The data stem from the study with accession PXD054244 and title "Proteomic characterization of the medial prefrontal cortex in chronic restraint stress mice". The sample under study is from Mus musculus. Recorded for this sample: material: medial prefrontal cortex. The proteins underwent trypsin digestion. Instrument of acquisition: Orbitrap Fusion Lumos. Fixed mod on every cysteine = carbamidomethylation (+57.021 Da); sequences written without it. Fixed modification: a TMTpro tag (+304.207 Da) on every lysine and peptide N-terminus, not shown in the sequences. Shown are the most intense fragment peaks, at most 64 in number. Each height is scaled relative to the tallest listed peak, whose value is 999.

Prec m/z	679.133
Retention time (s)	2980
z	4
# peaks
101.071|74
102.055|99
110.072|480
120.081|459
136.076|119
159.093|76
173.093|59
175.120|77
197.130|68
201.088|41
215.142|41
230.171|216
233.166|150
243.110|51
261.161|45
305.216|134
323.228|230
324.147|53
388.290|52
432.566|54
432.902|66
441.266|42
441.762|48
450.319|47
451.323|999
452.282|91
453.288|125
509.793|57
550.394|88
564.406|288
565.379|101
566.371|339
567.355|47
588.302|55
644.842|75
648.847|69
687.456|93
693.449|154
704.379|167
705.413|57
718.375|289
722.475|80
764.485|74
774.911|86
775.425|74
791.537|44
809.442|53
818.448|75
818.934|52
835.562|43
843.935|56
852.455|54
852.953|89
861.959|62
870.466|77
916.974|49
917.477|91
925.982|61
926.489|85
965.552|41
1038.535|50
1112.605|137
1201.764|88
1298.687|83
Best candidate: FLSESLMWHISSQVAELK
Match confidence: secure
Chemical formula: C112[13C]14H199N25[15N]4O34S; Calculated monoisotopic mass: 2712.4806 Da; Protein match: Nck-associated protein 1 (Nckap1, P28660); Position in protein: 850-867; Neutral mass: 2712.503 Da; Order not shown by the fragments: L2-M7
Matched peaks:
101.071	Q immonium
102.055	E immonium
110.072	H immonium
120.081	F immonium
159.093	W immonium
173.093	internal AE-CO
201.088	internal AE
305.216	intact tag
324.147	internal WH
451.323	y1
452.282	b1
564.406	y2
693.449	y3
718.375	b9++
764.485	y4
774.911	b10++
852.953	b12-H2O++
861.959	b12++
916.974	b13-H2O++
917.477	b13-NH3++
925.982	b13++
926.489	b13++ iso1
1112.605	b7
1298.687	b8